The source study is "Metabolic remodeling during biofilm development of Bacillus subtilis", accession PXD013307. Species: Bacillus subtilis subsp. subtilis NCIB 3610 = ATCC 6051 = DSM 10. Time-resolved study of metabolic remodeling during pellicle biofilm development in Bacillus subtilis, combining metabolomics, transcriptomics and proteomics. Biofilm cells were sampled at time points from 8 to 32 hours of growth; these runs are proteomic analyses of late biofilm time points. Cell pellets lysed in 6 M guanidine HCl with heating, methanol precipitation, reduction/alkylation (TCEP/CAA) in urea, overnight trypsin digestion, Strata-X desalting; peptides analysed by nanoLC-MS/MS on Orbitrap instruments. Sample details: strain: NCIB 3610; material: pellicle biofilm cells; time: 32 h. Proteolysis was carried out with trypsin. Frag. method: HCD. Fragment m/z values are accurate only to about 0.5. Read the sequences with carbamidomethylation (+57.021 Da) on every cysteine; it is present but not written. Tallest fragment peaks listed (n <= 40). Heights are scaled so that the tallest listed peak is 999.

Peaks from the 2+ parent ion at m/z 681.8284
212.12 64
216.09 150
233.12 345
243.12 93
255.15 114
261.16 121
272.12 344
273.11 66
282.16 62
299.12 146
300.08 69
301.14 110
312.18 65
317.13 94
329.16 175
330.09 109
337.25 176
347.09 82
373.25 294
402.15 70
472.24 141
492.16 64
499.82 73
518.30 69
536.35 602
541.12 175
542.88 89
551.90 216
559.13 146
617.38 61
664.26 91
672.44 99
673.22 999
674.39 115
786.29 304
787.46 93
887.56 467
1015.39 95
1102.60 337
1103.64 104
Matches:
1) EMSQTIHYTPR (very strong)
PTMs: none; Calculated mass: 1361.6398 Da; Matched intensity: 57%; Organism: Bacillus subtilis; Precursor neutral mass: 1361.642 Da; Cleavage: one end was not made by the enzyme; Stretches of unproven order: P10-R11
Labelled peaks:
233.12 a2
243.12 b2-H2O
255.15 y2-NH3
261.16 b2
272.12 y2
337.25 y5^2
373.25 y3
518.30 y4-H2O
536.35 y4
542.88 y9-H2O^2
551.90 y9^2
559.13 b5-H2O
617.38 y10^2
786.29 y6
787.46 y6+i
887.56 y7
1015.39 y8
1102.60 y9
1103.64 y9+i